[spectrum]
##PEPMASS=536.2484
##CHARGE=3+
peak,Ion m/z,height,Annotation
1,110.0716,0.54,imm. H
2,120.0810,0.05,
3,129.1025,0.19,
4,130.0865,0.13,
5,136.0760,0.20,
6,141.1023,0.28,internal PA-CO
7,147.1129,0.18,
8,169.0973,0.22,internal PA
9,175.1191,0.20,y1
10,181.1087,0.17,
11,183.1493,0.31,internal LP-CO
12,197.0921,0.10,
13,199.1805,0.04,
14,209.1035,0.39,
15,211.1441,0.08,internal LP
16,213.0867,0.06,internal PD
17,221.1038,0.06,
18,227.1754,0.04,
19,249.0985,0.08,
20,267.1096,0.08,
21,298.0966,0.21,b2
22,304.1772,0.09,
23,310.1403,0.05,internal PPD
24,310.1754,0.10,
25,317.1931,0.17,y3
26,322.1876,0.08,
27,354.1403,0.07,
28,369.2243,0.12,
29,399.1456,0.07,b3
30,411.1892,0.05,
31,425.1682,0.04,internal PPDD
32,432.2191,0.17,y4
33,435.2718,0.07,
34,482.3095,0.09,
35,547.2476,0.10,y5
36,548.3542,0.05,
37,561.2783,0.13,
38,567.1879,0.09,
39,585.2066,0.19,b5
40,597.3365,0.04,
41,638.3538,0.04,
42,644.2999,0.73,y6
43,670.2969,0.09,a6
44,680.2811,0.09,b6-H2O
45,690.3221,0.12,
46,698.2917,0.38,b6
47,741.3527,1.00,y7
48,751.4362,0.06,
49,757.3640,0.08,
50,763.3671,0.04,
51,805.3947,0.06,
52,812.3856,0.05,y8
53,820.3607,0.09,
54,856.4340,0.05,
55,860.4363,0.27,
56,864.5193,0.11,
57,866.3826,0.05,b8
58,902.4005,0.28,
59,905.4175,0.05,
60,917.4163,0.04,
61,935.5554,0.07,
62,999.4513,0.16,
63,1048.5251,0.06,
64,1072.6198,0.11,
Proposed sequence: C[+57.0215]HTADLPAPPDDAAR 99%
Bonds covered: 11 of 14 | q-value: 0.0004 | Observed mass: 1605.723 Da | Residues whose order the peaks leave open: C1-H2, A4-D5

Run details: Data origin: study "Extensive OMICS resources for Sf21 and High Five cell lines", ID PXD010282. The study's record names Spodoptera frugiperda and Trichoplusia ni. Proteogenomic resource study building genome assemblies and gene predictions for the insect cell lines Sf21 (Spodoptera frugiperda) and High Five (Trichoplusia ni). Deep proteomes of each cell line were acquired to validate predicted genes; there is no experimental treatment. Conditions of this sample: strain: Sf21; material: cells; extract: tryptic peptides, high pH reversed-phase prefractionated; method: MaxQuant Andromeda peak list, HCD FTMS. Peptides were produced with trypsin as the protease. Fragment peaks have been charge-reduced to 1+ wherever their charge could be determined.